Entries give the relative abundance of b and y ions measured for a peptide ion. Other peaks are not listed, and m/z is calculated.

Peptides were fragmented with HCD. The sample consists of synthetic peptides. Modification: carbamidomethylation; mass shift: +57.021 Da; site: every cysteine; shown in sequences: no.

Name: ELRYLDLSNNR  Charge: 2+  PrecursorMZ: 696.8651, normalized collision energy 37
[175.119, 29] y1;[243.134, 5] b2;[289.162, 6] y2;[399.235, 17] b3
[403.205, 5] y3;[416.220, 3] y7 2+;[490.237, 16] y4;[562.298, 5] b4
[575.802, 5] y9 2+;[603.321, 100] y5;[632.344, 58] y10 2+;[675.382, 8] b5
[718.348, 31] y6;[790.409, 79] b6;[831.432, 27] y7;[903.493, 10] b7
[990.525, 7] b8;[994.495, 38] y8;[1104.568, 9] b9;[1218.611, 6] b10

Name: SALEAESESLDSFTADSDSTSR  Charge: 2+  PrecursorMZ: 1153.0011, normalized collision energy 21
[175.119, 12] y1;[262.151, 11] y2;[272.160, 9] b3;[363.199, 8] y3
[401.203, 19] b4;[450.231, 24] y4;[472.240, 23] b5;[565.258, 17] y5
[601.283, 45] b6;[652.290, 43] y6;[688.315, 22] b7;[767.317, 64] y7
[817.357, 36] b8;[838.354, 63] y8;[904.389, 24] b9;[939.401, 94] y9
[952.903, 12] y18 2+;[1017.474, 31] b10;[1073.967, 19] y20 2+;[1086.470, 44] y10
[1109.485, 5] y21 2+;[1132.500, 43] b11;[1173.502, 61] y11;[1219.532, 20] b12
[1288.529, 100] y12;[1366.601, 18] b13;[1401.613, 34] y13;[1467.649, 15] b14
[1488.645, 64] y14;[1538.686, 10] b15;[1617.688, 17] y15;[1653.713, 9] b16
[1704.719, 35] y16;[1833.762, 12] y17;[1855.772, 5] b18;[1904.799, 8] y18

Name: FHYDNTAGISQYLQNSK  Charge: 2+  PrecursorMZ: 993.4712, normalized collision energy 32
[147.113, 4] y1;[234.145, 9] y2;[285.135, 100] b2;[348.188, 19] y3
[448.198, 28] b3;[476.246, 14] y4;[563.225, 10] b4;[589.330, 18] y5
[677.268, 6] b5;[699.310, 2] b12 2+;[752.394, 12] y6;[778.315, 7] b6
[849.353, 5] b7;[880.452, 4] y7;[906.374, 8] b8;[919.937, 6] y16 2+
[967.484, 21] y8;[1019.458, 10] b9;[1080.568, 4] y9;[1106.490, 3] b10
[1137.590, 13] y10;[1208.627, 11] y11;[1234.549, 4] b11;[1309.675, 4] y12
[1397.612, 4] b12;[1423.718, 4] y13;[1510.696, 3] b13;[1538.745, 6] y14
[1701.808, 9] y15

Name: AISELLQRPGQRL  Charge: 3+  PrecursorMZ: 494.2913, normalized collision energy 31
[132.102, 4] y1;[185.128, 7] b2;[427.751, 3] y7 2+;[484.293, 7] y8 2+
[540.835, 11] y9 2+;[570.336, 3] y5;[605.357, 7] y10 2+;[648.873, 100] y11 2+
[705.415, 2] y12 2+

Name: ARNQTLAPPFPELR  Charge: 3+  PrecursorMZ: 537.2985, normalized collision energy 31
[175.119, 2] y1;[257.653, 3] y4 2+;[286.151, 4] b5 2+;[288.203, 10] y2
[331.187, 2] y5 2+;[342.188, 3] b3;[342.693, 2] b6 2+;[378.212, 2] b7 2+
[379.713, 12] y6 2+;[426.738, 3] b8 2+;[428.240, 100] y7 2+;[470.247, 2] b4
[514.298, 22] y4;[571.295, 10] b5;[661.367, 7] y5;[684.379, 16] b6
[755.416, 64] b7;[758.420, 46] y6;[855.472, 35] y7;[926.509, 5] y8

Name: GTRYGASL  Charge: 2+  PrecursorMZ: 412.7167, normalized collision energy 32
[132.102, 100] y1;[159.076, 7] b2;[219.134, 70] y2;[315.178, 28] b3
[347.169, 2] b7 2+;[478.241, 9] b4;[535.262, 36] b5;[606.299, 88] b6
[693.331, 74] b7

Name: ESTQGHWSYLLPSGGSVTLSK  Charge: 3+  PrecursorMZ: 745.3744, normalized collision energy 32
[147.113, 7] y1;[217.082, 2] b2;[234.145, 8] y2;[347.229, 4] y3
[448.277, 10] y4;[466.756, 62] y10 2+;[523.298, 4] y11 2+;[538.725, 3] b9 2+
[547.345, 3] y5;[595.267, 4] b10 2+;[634.377, 2] y6;[640.269, 10] b6
[691.398, 6] y7;[748.420, 24] y8;[826.348, 11] b7;[835.452, 38] y9
[913.380, 10] b8;[932.505, 100] y10;[1045.589, 5] y11;[1076.443, 25] b9
[1189.527, 36] b10;[1302.611, 15] b11

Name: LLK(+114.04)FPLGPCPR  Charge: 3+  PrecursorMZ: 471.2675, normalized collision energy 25
[227.175, 10] b2;[265.131, 27] y4 2+;[272.172, 6] y2;[293.642, 21] y5 2+
[308.694, 1] b4 2+;[357.221, 9] b5 2+;[398.710, 10] y7 2+;[413.763, 3] b6 2+
[432.202, 8] y3;[442.274, 1] b7 2+;[469.313, 4] b3;[472.245, 5] y8 2+
[529.255, 41] y4;[586.277, 100] y5;[593.313, 23] y9 2+;[616.382, 20] b4
[649.856, 8] y10 2+;[699.361, 12] y6;[713.434, 6] b5;[796.413, 21] y7
[826.519, 5] b6;[883.540, 5] b7;[943.482, 3] y8